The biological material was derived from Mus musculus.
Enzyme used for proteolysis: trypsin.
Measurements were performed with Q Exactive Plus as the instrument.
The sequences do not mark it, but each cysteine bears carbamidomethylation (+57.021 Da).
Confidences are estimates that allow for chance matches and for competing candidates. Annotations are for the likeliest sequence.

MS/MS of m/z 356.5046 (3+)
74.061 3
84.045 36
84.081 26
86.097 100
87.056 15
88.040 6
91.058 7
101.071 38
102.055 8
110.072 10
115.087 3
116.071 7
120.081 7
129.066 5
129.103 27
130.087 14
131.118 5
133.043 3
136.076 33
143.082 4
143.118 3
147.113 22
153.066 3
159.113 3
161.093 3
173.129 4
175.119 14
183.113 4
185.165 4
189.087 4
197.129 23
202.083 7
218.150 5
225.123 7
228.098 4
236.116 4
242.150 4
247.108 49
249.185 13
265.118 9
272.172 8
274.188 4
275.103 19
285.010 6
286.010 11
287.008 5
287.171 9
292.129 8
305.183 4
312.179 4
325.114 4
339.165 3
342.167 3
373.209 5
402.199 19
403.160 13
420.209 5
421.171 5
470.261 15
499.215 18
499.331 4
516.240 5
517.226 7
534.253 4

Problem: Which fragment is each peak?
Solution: 74.061 -> y1^2, 84.045 -> Imm-E-H2O, 84.081 -> Imm-K-NH3, 86.097 -> Imm-L/I, 87.056 -> Imm-N, 88.040 -> Imm-D, 101.071 -> Imm-Q, 102.055 -> a1, 129.103 -> y1-H2O, 130.087 -> y1-NH3, 136.076 -> Imm-Y, 147.113 -> y1, 218.150 -> y2, 265.118 -> a2, 275.103 -> b2-H2O, 287.171 -> y3-H2O, 305.183 -> y3, 402.199 -> y4-H2O, 403.160 -> b3-H2O, 420.209 -> y4, 421.171 -> b3, 516.240 -> b4-H2O, 517.226 -> b4-NH3, 534.253 -> b4

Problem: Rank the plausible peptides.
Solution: EYQLNDSAK
Certainty: secure

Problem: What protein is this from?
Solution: Guanine nucleotide-binding protein G(o) subunit alpha (Gnao1, P18872), residues 146 to 154.

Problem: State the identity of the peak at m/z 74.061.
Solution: m/z 74.061 is due to y1^2, that is, the last residue (K), charge 2+.

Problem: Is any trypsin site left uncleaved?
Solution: It has none.

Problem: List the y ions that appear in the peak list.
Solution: y1, y2, y3 and y4.